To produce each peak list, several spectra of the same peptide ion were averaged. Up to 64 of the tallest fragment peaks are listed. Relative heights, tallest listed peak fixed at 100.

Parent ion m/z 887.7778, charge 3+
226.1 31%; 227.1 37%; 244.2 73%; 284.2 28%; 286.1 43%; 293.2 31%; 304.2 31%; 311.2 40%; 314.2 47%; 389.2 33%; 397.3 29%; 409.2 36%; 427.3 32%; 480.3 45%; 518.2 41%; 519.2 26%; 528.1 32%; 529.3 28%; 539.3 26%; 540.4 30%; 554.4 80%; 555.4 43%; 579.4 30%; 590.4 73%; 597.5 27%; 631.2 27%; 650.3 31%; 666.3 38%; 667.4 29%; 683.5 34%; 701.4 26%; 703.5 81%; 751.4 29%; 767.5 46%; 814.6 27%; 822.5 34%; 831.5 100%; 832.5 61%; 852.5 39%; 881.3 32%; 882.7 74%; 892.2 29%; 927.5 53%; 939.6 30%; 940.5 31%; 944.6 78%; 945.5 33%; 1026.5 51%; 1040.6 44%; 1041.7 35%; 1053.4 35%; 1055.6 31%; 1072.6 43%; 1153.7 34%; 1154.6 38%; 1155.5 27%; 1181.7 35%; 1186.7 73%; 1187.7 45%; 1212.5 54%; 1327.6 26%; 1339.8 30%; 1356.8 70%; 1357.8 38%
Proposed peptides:
1. E(pyro)NYEIM(ox)TPESIGLNQIQLNLTSR | almost certain, 99%
Molecular formula: C114H185N31O40S | Calculated monoisotopic mass: 2660.3116 Da | Protein's organism: Escherichia coli | Order not shown by the fragments: E1-N2, M6-T7, P8-I11, N19-R23
Labelled peaks:
226.1 31% <b2>; 227.1 37% <?>; 244.2 73% <?>; 284.2 28% <?>; 286.1 43% <?>; 293.2 31% <?>; 304.2 31% <?>; 311.2 40% <?>; 314.2 47% <?>; 389.2 33% <b3>; 397.3 29% <?>; 409.2 36% <?>; 427.3 32% <?>; 480.3 45% <?>; 518.2 41% <b4>; 519.2 26% <?>; 528.1 32% <?>; 529.3 28% <?>; 539.3 26% <?>; 540.4 30% <?>; 554.4 80% <?>; 555.4 43% <?>; 579.4 30% <?>; 590.4 73% <y5>; 597.5 27% <?>; 631.2 27% <b5>; 650.3 31% <y11^2+>; 666.3 38% <?>; 667.4 29% <?>; 683.5 34% <?>; 701.4 26% <?>; 703.5 81% <y6>; 751.4 29% <?>; 767.5 46% <?>; 814.6 27% <?>; 822.5 34% <?>; 831.5 100% <y7>; 832.5 61% <y7 M+1>; 852.5 39% <?>; 881.3 32% <?>; 882.7 74% <?>; 892.2 29% <y16^2+>; 927.5 53% <?>; 939.6 30% <?>; 940.5 31% <?>; 944.6 78% <y8>; 945.5 33% <y8 M+1>; 1026.5 51% <?>; 1040.6 44% <?>; 1041.7 35% <?>; 1053.4 35% <?>; 1055.6 31% <?>; 1072.6 43% <y9>; 1153.7 34% <?>; 1154.6 38% <?>; 1155.5 27% <?>; 1181.7 35% <?>; 1186.7 73% <y10>; 1187.7 45% <y10 M+1>; 1212.5 54% <?>; 1327.6 26% <?>; 1339.8 30% <?>; 1356.8 70% <y12>; 1357.8 38% <y12 M+1>

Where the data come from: The biological source of the sample is Escherichia coli. Fragment ions were generated by HCD. Fragment tolerance: 0.5 m/z.